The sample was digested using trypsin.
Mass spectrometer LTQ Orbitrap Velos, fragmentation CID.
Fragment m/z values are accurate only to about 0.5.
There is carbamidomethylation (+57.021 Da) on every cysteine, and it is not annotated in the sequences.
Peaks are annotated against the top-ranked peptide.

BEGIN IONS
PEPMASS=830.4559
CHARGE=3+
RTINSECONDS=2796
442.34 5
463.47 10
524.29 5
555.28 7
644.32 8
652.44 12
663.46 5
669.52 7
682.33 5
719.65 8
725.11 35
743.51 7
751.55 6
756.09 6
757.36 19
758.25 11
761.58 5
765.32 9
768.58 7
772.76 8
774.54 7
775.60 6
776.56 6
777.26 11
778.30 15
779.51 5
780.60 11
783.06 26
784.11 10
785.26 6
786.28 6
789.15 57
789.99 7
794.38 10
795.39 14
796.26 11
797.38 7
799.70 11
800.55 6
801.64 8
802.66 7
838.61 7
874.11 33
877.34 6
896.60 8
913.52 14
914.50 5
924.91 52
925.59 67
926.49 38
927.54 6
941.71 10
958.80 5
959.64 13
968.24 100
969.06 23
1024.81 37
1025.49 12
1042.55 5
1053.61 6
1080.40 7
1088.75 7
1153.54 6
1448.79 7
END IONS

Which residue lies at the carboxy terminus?
Lysine (K)

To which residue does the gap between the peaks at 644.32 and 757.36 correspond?
The observed gap, 113.04, agrees with the residue mass of leucine or isoleucine (L/I), 113.08.

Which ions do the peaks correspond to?
644.32 [y6], 757.36 [y7], 925.59 [y9], 463.47 [y9(2+)], 1053.61 [y10], 1448.79 [y14], 725.11 [y14(2+)], 789.15 [y15(2+)], 838.61 [y16(2+)], 874.11 [y17(2+)], 924.91 [y18(2+)], 968.24 [y19(2+)], 1024.81 [y20(2+)], 442.34 [b4], 743.51 [b7], 913.52 [b9], 783.06 [b15(2+)], 758.25 [y7+i], 914.50 [b9+i], 926.49 [y9+i]

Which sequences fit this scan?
{"LAEQLSTAVKPLANQPAIAEEAPK": 0.99}

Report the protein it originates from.
ABC-type transport auxiliary lipoprotein component domain-containing protein (PP_4911, Q88DB6), residues 196 to 219.

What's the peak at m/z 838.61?
m/z 838.61 is labelled y16(2+), which refers to the last 16 residues (VKPLANQPAIAEEAPK), charge 2+.

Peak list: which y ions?
y6, y7, y9, y10, y14, y15, y16, y17, y18, y19 and y20.